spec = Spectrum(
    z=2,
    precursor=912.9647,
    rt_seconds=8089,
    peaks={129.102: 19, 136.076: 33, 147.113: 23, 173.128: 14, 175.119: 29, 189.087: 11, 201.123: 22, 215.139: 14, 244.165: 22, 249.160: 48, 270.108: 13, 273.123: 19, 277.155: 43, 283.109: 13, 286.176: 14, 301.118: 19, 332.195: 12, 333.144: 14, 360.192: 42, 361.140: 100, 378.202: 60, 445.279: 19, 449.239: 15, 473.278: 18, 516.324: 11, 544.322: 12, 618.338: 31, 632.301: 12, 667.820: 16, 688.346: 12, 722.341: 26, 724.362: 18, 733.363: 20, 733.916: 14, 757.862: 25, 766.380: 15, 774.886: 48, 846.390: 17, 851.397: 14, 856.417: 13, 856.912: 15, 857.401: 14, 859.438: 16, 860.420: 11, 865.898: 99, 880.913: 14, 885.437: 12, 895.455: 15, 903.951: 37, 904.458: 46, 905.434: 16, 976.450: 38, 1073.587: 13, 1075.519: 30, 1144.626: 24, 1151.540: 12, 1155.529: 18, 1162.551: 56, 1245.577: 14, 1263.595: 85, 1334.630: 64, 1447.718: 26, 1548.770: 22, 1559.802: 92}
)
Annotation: y1 +K at 147.113; y4 +RWE at 618.338; y5 +D at 733.363; y7 +NE at 976.450; y8 +V at 1075.519; y9 +S at 1162.551; y10 +T at 1263.595; y10++ at 632.301; y11 +A at 1334.630; y11++ at 667.820; y12 +L at 1447.718; y12++ at 724.362; y13 +T at 1548.770; y13++ at 774.886; y14++ +Y at 856.417; b2 +LY at 277.155; b3 +T at 378.202; y1-H2O at 129.102; y10-H2O at 1245.577; b3-H2O at 360.192; b4-H2O at 473.278; b13-H2O++ at 766.380; a2 at 249.160; p-H2O++ at 903.951; TS internal at 189.087; TL internal at 215.139; TLA internal at 286.176; YTLA internal at 449.239; Y immonium at 136.076; y14++ isotope at 856.912; p-H2O++ isotope at 904.458
Proposed peptide: LYTLATSVNEDRWEK (99%)
Mods: none
Formula: C81H125N21O27
Monoisotopic mass: 1823.9054 Da
Matched intensity: 55%
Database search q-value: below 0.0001
Measured neutral mass: 1823.915 Da

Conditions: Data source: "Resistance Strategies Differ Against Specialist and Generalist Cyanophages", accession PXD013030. Sample conditions: organism: Synechococcus; treatment: cyanophage infection. Digested with trypsin. MS instrument: Q Exactive | fragmentation: HCD.